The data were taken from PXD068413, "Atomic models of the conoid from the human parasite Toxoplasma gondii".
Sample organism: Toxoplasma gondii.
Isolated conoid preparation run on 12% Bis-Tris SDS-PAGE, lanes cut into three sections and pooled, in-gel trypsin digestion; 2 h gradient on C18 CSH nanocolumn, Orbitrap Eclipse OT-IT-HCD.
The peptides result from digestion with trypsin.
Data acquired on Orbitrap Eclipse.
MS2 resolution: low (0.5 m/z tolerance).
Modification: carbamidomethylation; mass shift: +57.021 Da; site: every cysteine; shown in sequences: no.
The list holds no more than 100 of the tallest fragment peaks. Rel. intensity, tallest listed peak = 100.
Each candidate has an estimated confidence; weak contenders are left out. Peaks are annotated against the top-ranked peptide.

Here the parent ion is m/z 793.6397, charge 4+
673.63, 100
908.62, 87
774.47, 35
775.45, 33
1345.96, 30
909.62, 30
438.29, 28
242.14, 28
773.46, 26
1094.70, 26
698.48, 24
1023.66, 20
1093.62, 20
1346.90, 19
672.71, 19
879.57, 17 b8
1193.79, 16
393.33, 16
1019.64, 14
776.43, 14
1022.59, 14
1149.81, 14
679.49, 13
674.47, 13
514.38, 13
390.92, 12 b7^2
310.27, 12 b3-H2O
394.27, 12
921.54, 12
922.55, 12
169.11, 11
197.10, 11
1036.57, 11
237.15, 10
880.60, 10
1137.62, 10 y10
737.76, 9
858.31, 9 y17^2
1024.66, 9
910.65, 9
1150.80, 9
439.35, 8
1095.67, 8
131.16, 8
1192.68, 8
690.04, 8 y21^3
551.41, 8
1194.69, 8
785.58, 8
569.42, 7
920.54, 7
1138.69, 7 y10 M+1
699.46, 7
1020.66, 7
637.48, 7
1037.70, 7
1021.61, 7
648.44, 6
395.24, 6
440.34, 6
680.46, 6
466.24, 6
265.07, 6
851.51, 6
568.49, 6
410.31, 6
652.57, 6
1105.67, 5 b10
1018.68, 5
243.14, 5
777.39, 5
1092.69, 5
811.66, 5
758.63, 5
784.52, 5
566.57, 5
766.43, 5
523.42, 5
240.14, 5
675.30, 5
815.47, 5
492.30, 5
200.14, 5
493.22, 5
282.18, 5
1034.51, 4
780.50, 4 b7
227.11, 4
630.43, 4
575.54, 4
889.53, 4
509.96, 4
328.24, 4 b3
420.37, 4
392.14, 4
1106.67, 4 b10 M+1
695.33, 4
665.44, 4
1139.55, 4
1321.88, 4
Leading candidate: NGRPHFAVPEPAALSGAGASFPCAHPGGWQK
Confidence in the match: high, 90%
Modifications: only the fixed ones; Molecular formula: C142H207N43O39S; Theoretical neutral mass: 3170.5257 Da; Matched intensity: 8%; Cleavages seen: 6 of 30; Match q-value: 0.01; Organism: Toxoplasma gondii; Measured neutral mass: 3170.530 Da